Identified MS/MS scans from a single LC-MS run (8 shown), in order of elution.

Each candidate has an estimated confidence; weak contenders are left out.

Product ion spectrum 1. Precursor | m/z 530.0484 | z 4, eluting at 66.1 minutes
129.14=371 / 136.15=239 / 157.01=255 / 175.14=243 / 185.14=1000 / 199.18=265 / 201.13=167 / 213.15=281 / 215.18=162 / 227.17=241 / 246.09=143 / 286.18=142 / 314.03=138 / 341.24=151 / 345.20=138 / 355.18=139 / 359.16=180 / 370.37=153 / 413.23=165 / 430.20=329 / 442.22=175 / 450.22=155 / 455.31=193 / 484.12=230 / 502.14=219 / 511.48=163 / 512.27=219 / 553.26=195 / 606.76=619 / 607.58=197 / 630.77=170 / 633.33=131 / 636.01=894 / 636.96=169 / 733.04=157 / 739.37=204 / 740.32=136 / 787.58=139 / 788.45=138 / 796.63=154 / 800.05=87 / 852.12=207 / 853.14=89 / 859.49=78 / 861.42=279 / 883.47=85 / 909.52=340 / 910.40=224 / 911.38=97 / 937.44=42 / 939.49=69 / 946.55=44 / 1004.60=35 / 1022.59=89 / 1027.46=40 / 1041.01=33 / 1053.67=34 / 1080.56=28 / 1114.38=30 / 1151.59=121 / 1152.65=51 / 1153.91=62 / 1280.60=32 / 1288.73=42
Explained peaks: 175.14 = y1; 553.26 = y4; 739.37 = y6; 370.37 = y6 2+; 909.52 = y8; 455.31 = y8 2+; 1022.59 = y9; 512.27 = y9 2+; 1151.59 = y10; 796.63 = y14 2+; 861.42 = y15 2+; 606.76 = y16 3+; 636.01 = y17 3+; 213.15 = b2; 484.12 = b9 2+; 633.33 = b12 2+; 157.01 = y1-H2O; 1004.60 = y9-H2O; 787.58 = y14-H2O 2+; 185.14 = a2; 910.40 = y8 isotope; 1152.65 = y10 isotope
Top hit: LVSPEQALKEIGLGEHQLR
Match confidence: secure, 99%
Could also be: n/a
PTMs: none | Formula: C93H157N27O29 | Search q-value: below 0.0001 | Source protein: Integrator complex subunit 11 (ints11.L, A0A1L8FM59) | Species: Xenopus laevis

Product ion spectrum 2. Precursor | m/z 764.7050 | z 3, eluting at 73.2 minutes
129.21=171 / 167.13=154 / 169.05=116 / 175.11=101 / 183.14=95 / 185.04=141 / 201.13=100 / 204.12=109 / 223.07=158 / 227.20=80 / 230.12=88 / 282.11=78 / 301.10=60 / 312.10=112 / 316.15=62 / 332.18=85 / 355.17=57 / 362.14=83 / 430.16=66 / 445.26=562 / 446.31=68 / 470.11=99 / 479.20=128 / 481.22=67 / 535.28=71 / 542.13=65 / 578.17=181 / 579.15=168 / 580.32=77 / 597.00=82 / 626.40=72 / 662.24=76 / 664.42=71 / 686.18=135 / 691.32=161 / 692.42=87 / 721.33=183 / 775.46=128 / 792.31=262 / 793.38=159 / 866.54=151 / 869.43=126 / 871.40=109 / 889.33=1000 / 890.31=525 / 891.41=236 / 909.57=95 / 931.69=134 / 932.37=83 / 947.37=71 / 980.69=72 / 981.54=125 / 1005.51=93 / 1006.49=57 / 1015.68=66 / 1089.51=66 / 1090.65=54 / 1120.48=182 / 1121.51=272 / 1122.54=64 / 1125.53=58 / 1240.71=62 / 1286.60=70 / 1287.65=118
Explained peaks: 204.12 = y2; 535.28 = y5; 664.42 = y6; 721.33 = y7; 792.31 = y8; 889.33 = y9; 282.11 = b3; 223.07 = b4 2+; 691.32 = b6; 1005.51 = b9; 1120.48 = b10; 301.10 = y3-H2O; 1286.60 = b12-H2O; 183.14 = a2; 445.26 = b4 or y9 2+; 692.42 = b6 isotope; 793.38 = y8 isotope; 890.31 = y9 isotope; 1006.49 = b9 isotope
Top hit: IPAYFVTVNDPSVPAGEDTDGK
Match confidence: secure, 99%
Could also be: n/a
PTMs: none | Formula: C102H154N24O36 | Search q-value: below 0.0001

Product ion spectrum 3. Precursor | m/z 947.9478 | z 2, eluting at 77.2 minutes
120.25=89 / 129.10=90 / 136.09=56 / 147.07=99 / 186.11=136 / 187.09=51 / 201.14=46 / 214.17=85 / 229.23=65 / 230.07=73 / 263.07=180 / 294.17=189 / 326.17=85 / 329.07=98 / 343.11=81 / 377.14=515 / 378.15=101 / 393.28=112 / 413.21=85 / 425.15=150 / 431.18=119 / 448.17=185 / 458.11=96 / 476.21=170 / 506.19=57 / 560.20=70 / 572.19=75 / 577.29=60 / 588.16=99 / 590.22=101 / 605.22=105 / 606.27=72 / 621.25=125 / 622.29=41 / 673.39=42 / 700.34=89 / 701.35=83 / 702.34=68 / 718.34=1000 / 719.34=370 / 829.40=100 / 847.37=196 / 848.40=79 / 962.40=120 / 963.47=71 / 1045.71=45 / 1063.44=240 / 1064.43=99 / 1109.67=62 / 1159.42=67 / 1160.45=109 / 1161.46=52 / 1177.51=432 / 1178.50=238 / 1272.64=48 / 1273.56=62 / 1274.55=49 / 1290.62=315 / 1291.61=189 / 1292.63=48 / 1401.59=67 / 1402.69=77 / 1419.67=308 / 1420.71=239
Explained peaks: 147.07 = y1; 294.17 = y2; 393.28 = y3; 621.25 = y5; 847.37 = y7; 962.40 = y8; 1063.44 = y9; 1177.51 = y10; 1290.62 = y11; 1419.67 = y12; 263.07 = b2; 377.14 = b3; 476.21 = b4; 605.22 = b5; 1274.55 = b11; 129.10 = y1-H2O; 506.19 = y4-H2O; 829.40 = y7-H2O; 1272.64 = y11-H2O; 1273.56 = y11-NH3; 1401.59 = y12-H2O; 1402.69 = y12-NH3; 458.11 = b4-H2O; 588.16 = b5-NH3; 1159.42 = b10-H2O; 1160.45 = b10-NH3; 448.17 = a4; 577.29 = a5; 700.34 = b6-H2O or y6-H2O; 718.34 = y6 or b6; 378.15 = b3 isotope; 622.29 = y5 isotope; 848.40 = y7 isotope; 963.47 = y8 isotope; 1064.43 = y9 isotope; 1161.46 = b10-NH3 isotope; 1178.50 = y10 isotope; 1291.61 = y11 isotope; 1420.71 = y12 isotope
Top hit: FDNVELNTDEPPMVFK
Match confidence: secure, 99%
Could also be: n/a
PTMs: none | Formula: C85H127N19O28S | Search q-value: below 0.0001

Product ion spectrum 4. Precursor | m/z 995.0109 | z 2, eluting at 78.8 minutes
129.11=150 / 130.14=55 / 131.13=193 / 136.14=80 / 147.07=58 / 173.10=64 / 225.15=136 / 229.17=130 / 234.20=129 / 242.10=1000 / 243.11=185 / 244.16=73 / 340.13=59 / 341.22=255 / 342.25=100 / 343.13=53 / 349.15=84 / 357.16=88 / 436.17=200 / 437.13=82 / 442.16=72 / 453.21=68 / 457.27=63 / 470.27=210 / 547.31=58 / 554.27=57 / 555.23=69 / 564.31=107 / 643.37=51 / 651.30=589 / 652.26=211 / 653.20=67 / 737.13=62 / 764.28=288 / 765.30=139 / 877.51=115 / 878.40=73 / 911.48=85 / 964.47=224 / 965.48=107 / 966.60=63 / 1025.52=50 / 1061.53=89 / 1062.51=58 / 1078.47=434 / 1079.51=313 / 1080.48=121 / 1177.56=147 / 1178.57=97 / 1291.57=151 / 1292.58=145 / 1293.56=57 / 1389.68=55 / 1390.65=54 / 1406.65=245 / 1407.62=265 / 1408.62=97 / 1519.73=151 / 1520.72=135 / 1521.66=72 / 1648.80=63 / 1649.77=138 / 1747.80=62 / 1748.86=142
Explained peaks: 147.07 = y1; 234.20 = y2; 349.15 = y3; 436.17 = y4; 564.31 = y5; 651.30 = y6; 764.28 = y7; 877.51 = y8; 964.47 = y9; 1078.47 = y10; 1177.56 = y11; 1291.57 = y12; 1406.65 = y13; 1519.73 = y14; 1648.80 = y15; 1747.80 = y16; 242.10 = b2; 341.22 = b3; 470.27 = b4; 911.48 = b8; 1025.52 = b9; 129.11 = y1-H2O; 547.31 = y5-NH3; 1061.53 = y10-NH3; 1389.68 = y13-NH3; 225.15 = b2-NH3; 453.21 = b4-NH3; 1407.62 = b13-H2O; 442.16 = a4; 555.23 = a5; 437.13 = y4 isotope; 652.26 = y6 isotope; 765.30 = y7 isotope; 878.40 = y8 isotope; 965.48 = y9 isotope; 1062.51 = y10-NH3 isotope; 1079.51 = y10 isotope; 1178.57 = y11 isotope; 1292.58 = y12 isotope; 1390.65 = y13-NH3 isotope; 1408.62 = b13-H2O isotope; 1520.72 = y14 isotope
Top hit: LQVELDNVNSLLSQSDSK
Match confidence: secure, 99%
Could also be: n/a
PTMs: none | Formula: C83H141N23O33 | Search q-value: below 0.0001

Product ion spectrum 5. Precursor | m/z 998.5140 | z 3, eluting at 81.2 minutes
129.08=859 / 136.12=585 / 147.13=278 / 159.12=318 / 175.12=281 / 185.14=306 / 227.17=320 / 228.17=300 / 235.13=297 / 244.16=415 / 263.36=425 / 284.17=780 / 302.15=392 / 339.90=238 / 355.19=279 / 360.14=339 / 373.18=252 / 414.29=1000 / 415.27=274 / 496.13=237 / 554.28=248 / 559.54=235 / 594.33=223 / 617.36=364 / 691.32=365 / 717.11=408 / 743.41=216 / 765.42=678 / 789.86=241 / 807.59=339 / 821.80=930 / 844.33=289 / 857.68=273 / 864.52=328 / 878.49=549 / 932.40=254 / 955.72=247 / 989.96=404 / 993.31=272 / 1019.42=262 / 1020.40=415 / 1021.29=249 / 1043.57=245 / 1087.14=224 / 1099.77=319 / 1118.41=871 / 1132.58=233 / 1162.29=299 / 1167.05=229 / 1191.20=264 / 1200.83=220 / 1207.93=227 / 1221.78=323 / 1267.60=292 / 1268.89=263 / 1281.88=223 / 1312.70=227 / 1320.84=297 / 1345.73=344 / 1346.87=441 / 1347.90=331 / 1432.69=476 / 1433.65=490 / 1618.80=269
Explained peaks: 147.13 = y1; 414.29 = y4; 1345.73 = y12; 1432.69 = y13; 717.11 = y13 2+; 1618.80 = y14; 1020.40 = y18 2+; 1346.87 = y25 2+; 302.15 = b3; 373.18 = b4; 129.08 = y1-H2O; 284.17 = b3-H2O; 355.19 = b4-H2O; 864.52 = b17-H2O 2+; 1281.88 = b24-H2O 2+; 1118.41 = y20 2+ or b11; 136.12 = imm. Y; 159.12 = imm. W; 415.27 = y4 isotope; 1433.65 = y13 isotope
Top hit: STLAQNGSPVYSVAWSPDSEKVLYPLGK
Match confidence: probable, 90%
Could also be: n/a
PTMs: none | Formula: C136H209N33O43 | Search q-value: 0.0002 | Source protein: Intraflagellar transport protein 80 homolog (ift80.L, A0A1L8GAT4) | Species: Xenopus laevis

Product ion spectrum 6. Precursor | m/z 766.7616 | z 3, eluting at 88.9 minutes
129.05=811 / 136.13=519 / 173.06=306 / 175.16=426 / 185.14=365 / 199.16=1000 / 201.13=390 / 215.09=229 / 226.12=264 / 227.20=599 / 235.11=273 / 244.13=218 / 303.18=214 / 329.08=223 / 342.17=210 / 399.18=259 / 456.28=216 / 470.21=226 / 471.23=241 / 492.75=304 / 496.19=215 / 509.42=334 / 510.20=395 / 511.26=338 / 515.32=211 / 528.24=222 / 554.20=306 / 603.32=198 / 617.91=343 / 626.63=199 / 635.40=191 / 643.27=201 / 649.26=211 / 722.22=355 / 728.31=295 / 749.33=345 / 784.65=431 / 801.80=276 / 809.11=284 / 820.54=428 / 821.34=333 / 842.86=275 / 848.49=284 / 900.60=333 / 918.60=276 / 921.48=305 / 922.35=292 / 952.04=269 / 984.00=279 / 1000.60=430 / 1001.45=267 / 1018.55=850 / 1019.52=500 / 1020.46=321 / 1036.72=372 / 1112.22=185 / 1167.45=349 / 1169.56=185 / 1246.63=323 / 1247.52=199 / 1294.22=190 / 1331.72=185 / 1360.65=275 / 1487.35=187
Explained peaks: 175.16 = y1; 749.33 = y6; 820.54 = y7; 921.48 = y8; 1018.55 = y9; 1246.63 = y11; 809.11 = y14 2+; 1036.72 = y19 2+; 227.20 = b2; 603.32 = y5-NH3; 199.16 = a2; 470.21 = b9 2+ or a5; 1019.52 = y9 isotope; 1247.52 = y11 isotope
Top hit: LLAEAALEKLDLPTAEQAFVR
Match confidence: secure, 99%
Could also be: n/a
PTMs: none | Formula: C104H172N26O32 | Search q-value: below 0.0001 | Source protein: WD repeat-containing protein 35 (wdr35.S, A0A1L8G5F0) | Species: Xenopus laevis

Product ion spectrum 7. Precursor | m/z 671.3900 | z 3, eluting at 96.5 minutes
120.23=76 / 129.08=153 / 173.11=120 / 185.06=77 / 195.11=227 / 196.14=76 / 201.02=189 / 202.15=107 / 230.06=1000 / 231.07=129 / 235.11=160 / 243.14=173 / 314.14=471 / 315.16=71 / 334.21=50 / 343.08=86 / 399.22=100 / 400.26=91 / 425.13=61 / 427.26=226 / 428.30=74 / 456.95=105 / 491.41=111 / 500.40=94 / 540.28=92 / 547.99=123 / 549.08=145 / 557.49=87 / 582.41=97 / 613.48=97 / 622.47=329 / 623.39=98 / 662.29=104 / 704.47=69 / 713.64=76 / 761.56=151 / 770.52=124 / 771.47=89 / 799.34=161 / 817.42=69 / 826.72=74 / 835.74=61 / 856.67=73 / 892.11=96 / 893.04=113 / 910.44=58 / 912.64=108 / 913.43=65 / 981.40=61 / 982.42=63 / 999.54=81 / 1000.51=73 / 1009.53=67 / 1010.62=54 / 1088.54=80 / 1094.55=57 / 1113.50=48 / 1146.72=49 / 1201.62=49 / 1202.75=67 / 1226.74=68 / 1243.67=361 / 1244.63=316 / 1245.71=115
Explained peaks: 582.41 = y5; 910.44 = y8; 1009.53 = y9; 1146.72 = y10; 1243.67 = y11; 622.47 = y11 2+; 835.74 = y15 2+; 557.49 = y15 3+; 892.11 = y16 2+; 230.06 = b2; 343.08 = b3; 314.14 = y3-H2O; 427.26 = y4-H2O; 1226.74 = y11-NH3; 613.48 = y11-H2O 2+; 428.30 = y4-H2O isotope; 1010.62 = y9 isotope; 1244.63 = y11 isotope
Top hit: TQLEALLPHVNTIHLSLI
Match confidence: secure, 99%
Could also be: n/a
PTMs: none | Formula: C92H154N24O26 | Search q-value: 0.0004

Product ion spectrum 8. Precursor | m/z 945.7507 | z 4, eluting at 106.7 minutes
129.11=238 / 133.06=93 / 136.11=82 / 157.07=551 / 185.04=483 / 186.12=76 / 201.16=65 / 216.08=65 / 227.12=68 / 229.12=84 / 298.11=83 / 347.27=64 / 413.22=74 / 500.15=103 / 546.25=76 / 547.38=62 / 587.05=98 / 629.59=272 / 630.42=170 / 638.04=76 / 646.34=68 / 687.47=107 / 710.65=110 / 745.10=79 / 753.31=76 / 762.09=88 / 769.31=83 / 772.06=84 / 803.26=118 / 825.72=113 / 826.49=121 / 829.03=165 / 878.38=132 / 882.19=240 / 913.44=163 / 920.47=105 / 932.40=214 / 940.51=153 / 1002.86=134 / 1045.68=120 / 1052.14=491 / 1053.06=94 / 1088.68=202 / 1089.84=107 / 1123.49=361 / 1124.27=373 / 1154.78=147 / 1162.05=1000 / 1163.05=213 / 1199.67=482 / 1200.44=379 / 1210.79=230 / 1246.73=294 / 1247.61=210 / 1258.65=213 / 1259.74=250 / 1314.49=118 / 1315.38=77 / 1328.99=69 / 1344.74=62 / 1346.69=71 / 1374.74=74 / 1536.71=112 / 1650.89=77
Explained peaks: 347.27 = y3; 920.47 = y9; 1258.65 = y12; 687.47 = y13 2+; 1536.71 = y14; 825.72 = y15 2+; 882.19 = y16 2+; 1314.49 = y24 2+; 1002.86 = y27 3+; 1123.49 = y30 3+; 1199.67 = y32 3+; 185.04 = b2; 298.11 = b3; 413.22 = b4; 500.15 = b5; 129.11 = y1-H2O; 1344.74 = b12-NH3; 157.07 = a2; 1162.05 = y31 3+ or y11; 136.11 = imm. Y
Top hit: ALLDSQFSYQHAIEESVVLIYDPIKTSQGSLSLK
Match confidence: probable, 90%
Could also be: n/a
PTMs: none | Formula: C171H271N41O55 | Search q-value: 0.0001 | Source protein: Eukaryotic translation initiation factor 3 subunit H (eif3h, Q5PPY6) | Species: Xenopus laevis

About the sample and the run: Organism of origin: Xenopus laevis. Recorded for this sample: material: egg extract; extract: biotinylated H3.3 N-terminal tail peptide pull-down, streptavidin beads. Digestion: trypsin. Setup: Orbitrap Fusion, HCD. The fragment scans are low resolution (about ±0.5 m/z).